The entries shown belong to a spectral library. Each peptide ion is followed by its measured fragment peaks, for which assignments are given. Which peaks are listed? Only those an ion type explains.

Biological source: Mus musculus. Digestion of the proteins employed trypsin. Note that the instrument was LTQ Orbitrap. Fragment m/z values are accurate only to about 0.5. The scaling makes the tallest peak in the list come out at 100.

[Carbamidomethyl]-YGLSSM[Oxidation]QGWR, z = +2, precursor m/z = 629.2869
(1083.5 6) (b9)
(1066.4 4) (b9-NH3)
(1038.5 7) (y9 isotope)
(1037.5 17) (y9)
(981.5 9) (y8 isotope)
(980.5 35) (y8)
(897.4 4) (b8)
(868.4 26) (y7 isotope)
(867.4 100) (y7)
(849.4 5) (y7-H2O)
(840.4 5) (b7)
(781.4 9) (y6 isotope)
(780.4 40) (y6)
(712.3 3) (b6)
(693.4 13) (y5)
(620.4 69) (parent-H2O²⁺)
(546.3 15) (y4)
(479.3 3) (b4 isotope)
(478.3 9) (b4)
(460.3 6) (b4-H2O)
(418.2 16) (y3)
(401.2 6) (y3-NH3)
(391.2 18) (b3)
(363.3 4) (a3)
(361.2 6) (y2)
(278.1 39) (b2)
Assignment confidence: 85%

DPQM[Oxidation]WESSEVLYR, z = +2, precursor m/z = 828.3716
(1482.5 18) (b12 isotope)
(1481.6 16) (b12)
(1319.7 16) (b11 isotope)
(1318.6 22) (b11)
(1316.6 21) (y10 isotope)
(1315.7 43) (y10)
(1206.7 23) (b10 isotope)
(1205.6 27) (b10)
(1187.5 9) (b10-H2O)
(1169.6 53) (y9 isotope)
(1168.7 72) (y9)
(983.7 32) (y8 isotope)
(982.5 100) (y8)
(890.4 24) (b7)
(854.5 22) (y7 isotope)
(853.5 92) (y7)
(819.5 28) (parent-H2O²⁺)
(804.3 10) (b6 isotope)
(803.3 45) (b6)
(785.2 24) (b6-H2O)
(770.9 93) (y12²⁺)
(767.5 9) (y6 isotope)
(766.5 43) (y6)
(748.4 15) (y6-H2O)
(722.4 64) (y11²⁺)
(679.3 16) (y5)
(674.3 48) (b5)
(550.3 28) (y4)
(488.3 28) (b4)
(452.4 16) (y3 isotope)
(451.2 71) (y3)
(341.1 12) (b3)
(338.1 42) (y2)
Assignment confidence: 99%